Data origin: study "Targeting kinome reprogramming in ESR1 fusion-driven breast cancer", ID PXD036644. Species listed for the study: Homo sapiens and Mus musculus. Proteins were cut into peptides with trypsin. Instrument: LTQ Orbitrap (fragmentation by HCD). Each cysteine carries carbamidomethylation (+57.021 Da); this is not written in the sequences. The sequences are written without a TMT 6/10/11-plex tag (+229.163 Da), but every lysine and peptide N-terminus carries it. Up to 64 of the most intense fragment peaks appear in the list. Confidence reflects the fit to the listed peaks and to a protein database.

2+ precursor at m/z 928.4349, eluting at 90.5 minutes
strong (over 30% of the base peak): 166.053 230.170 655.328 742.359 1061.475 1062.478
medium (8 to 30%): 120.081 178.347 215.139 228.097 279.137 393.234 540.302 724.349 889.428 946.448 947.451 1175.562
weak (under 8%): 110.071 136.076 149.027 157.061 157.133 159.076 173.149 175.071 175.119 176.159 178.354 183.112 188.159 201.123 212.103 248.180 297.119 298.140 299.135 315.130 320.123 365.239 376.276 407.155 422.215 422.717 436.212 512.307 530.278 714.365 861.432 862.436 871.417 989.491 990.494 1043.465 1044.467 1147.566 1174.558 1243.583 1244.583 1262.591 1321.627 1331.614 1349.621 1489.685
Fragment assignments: 120.081 imm(F), 136.076 imm(Y), 157.061 internal-SS-H2O, 159.076 internal-SA, 166.053 y1, 175.071 internal-SS, 183.112 internal-LS-H2O, 201.123 internal-LS, 215.139 y2-CH4SO, 230.170 intact tag, 279.137 y2, 320.123 internal-FGD, 365.239 a1, 393.234 b1, 407.155 internal-DSFG, 512.307 a2, 540.302 b2, 655.328 b3, 714.365 a4, 724.349 b4-H2O, 742.359 b4, 861.432 a5, 871.417 b5-H2O, 889.428 b5, 946.448 b6, 1043.465 b7-H2O, 1044.467 b7-H2O isotope, 1061.475 b7, 1174.558 b8, 1243.583 b9-H2O
Match: YFDSFGDLSSASAIM[+15.9949]
Assignment confidence: very strong, 99%
Explained intensity: 61%
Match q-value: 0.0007
Neutral mass: 1854.855 Da